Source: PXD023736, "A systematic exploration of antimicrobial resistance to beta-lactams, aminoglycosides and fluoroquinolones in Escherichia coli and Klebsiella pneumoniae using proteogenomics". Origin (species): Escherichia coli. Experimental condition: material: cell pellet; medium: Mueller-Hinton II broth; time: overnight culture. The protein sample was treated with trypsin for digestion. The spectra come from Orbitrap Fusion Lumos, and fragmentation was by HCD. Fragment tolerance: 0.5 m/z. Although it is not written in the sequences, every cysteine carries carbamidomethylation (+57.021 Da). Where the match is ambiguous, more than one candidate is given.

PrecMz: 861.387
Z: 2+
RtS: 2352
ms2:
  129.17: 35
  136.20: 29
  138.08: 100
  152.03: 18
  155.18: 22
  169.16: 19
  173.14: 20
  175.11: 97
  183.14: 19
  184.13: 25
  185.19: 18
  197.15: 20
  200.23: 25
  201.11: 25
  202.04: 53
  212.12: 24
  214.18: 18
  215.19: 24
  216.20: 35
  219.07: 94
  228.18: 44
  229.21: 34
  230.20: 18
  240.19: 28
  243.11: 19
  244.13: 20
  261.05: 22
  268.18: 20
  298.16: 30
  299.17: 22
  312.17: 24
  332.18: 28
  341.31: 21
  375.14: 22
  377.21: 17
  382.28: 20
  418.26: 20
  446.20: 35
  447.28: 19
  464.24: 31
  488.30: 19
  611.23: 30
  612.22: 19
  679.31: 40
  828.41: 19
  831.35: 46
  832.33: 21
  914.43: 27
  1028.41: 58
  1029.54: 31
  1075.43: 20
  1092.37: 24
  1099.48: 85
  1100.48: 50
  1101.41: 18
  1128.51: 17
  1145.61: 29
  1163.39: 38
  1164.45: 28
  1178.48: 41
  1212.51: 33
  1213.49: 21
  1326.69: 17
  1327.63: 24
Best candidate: AM[Oxidation]LNIANM[Oxidation]GYFSSDR, probability 0.99
Calculated mass: 1720.7549 Da
Explained intensity: 30%
Cleavages seen: 10 of 14
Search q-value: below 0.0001
Species: Escherichia coli
Assignments:
136.20,Y immonium
175.11,y1
219.07,b2
332.18,b3
377.21,y3
418.26,a4
446.20,b4
464.24,y4
611.23,y5
831.35,y7
832.33,y7 M+1
1075.43,y9-NH3
1092.37,y9
1163.39,y10
1164.45,y10 M+1
1327.63,b12-H2O